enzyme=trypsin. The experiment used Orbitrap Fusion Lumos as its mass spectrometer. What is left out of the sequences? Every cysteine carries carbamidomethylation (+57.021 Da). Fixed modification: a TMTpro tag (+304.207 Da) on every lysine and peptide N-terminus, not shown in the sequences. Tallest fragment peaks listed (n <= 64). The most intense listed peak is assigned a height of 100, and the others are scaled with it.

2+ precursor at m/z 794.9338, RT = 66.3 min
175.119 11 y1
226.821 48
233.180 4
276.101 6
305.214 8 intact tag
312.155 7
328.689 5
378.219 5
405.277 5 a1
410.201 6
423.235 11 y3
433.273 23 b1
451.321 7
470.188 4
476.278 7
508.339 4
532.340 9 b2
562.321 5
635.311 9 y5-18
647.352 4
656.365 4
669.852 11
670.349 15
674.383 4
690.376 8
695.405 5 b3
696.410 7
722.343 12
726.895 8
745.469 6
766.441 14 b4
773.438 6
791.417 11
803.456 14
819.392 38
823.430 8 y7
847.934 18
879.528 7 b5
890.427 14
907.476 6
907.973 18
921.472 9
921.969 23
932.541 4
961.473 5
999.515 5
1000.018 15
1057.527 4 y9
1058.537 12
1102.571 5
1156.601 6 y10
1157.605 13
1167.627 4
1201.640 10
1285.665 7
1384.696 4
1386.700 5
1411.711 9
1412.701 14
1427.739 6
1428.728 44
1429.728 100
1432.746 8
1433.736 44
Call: QVYALGTETFR - 90%
Theoretical neutral mass: 1587.8581 Da | Precursor error: -3.2 ppm | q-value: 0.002